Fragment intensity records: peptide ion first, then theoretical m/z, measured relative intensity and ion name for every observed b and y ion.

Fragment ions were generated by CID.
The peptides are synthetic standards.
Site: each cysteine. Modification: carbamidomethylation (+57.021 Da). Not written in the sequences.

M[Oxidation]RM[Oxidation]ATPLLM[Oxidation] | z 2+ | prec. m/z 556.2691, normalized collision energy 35
489.27 100 (y4)
623.26 93 (b5)
946.48 62 (b8)
473.75 39 (b8++)
833.40 34 (b7)
279.14 22 (y2)
166.05 12 (y1)
522.22 7 (b4)
590.32 6 (y5)
417.20 3 (b7++)
451.18 3 (b3)
392.22 2 (y3)
482.75 1 (y8++)
808.39 1 (y7)
720.32 1 (b6)
304.14 1 (b2)
661.36 1 (y6)

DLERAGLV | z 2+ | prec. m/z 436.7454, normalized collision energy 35
644.37 100 (y6)
755.40 95 (b7)
378.21 38 (b7++)
229.12 34 (b2)
515.33 27 (y5)
514.26 18 (b4)
642.32 15 (b6)
359.23 13 (y4)
585.30 13 (b5)
358.16 9 (b3)
231.17 8 (y2)
288.19 4 (y3)
757.46 3 (y7)
321.66 2 (b6++)
322.69 1 (y6++)
258.17 1 (y5++)
293.15 1 (b5++)

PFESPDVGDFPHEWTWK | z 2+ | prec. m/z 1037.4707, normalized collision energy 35
1302.59 100 (y10)
1130.54 92 (y8)
983.47 78 (y7)
1613.74 74 (y13)
944.40 54 (b9)
1401.66 52 (y11)
1454.62 30 (b13)
850.89 28 (y14++)
620.32 26 (y4)
673.28 25 (b6)
1700.77 23 (y14)
1091.47 23 (b10)
807.37 20 (y13++)
772.35 19 (b7)
461.20 19 (b4)
1245.57 18 (y9)
915.41 18 (y15++)
1640.70 14 (b14)
749.36 13 (y5)
886.42 12 (y6)
374.17 12 (b3)
1325.58 12 (b12)
964.42 11 (b16++)
1516.69 10 (y12)
988.94 10 (y16++)
1741.75 8 (b15)
434.24 8 (y3)
829.37 6 (b8)
701.33 6 (y11++)
1829.81 5 (y15)
333.19 4 (y2)
558.26 3 (b5)
871.38 3 (b15++)
820.85 2 (b14++)
651.80 2 (y10++)
758.85 2 (y12++)
727.81 2 (b13++)
1927.83 1 (b16)
1188.52 1 (b11)
663.29 1 (b12++)
1976.88 1 (y16)

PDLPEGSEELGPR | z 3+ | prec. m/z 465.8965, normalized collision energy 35
329.19 100 (y3)
272.17 19 (y2)
175.12 3 (y1)
825.36 3 (b8)
442.28 3 (y4)
844.42 2 (y8)
954.41 1 (b9)
609.29 1 (b6)
592.30 1 (y11++)
326.17 1 (b3)
213.09 1 (b2)
423.22 1 (b4)
394.20 1 (y7++)
552.27 1 (b5)
1124.51 1 (b11)
696.32 1 (b7)

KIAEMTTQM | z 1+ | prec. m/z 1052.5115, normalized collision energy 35
903.46 100 (b8)
775.40 44 (b7)
674.35 22 (b6)
573.31 19 (b5)
740.30 7 (y6)
611.25 6 (y5)
442.27 5 (b4)
811.33 5 (y7)
924.42 4 (y8)
480.21 3 (y4)
379.16 3 (y3)
313.22 1 (b3)

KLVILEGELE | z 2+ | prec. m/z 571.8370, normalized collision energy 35
995.61 100 (b9)
882.53 89 (b8)
454.34 59 (b4)
696.47 56 (b6)
689.34 54 (y6)
261.14 44 (y2)
802.42 37 (y7)
341.25 26 (b3)
447.21 25 (y4)
498.31 23 (b9++)
441.77 8 (b8++)
901.49 6 (y8)
753.49 5 (b7)
567.42 4 (b5)
242.19 4 (b2)
390.19 2 (y3)
576.25 1 (y5)
1014.57 1 (y9)
377.25 1 (b7++)
284.22 1 (b5++)

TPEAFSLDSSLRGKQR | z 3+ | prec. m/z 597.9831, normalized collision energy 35
732.90 100 (y13++)
797.42 95 (y14++)
623.85 67 (y11++)
697.38 64 (y12++)
466.28 40 (y8++)
523.79 16 (y9++)
580.33 13 (y10++)
845.95 12 (y15++)
399.19 8 (b4)
861.40 7 (b8)
199.11 7 (b2)
328.15 6 (b3)
546.26 4 (b5)
422.76 2 (y7++)
809.42 1 (b15++)
488.29 1 (y4)
844.51 1 (y7)
931.54 1 (y8)
745.39 1 (b14++)
633.29 1 (b6)
379.24 1 (y6++)
746.37 1 (b7)
652.83 1 (b12++)
175.12 1 (y1)
303.18 1 (y2)
431.27 1 (y3)
757.48 1 (y6)
322.70 1 (y5++)
644.40 1 (y5)
681.34 1 (b13++)
948.43 1 (b9)
1035.46 1 (b10)
216.14 1 (y3++)
1489.76 1 (b14)
1304.65 1 (b12)
1361.67 1 (b13)
1246.69 1 (y11)
1148.55 1 (b11)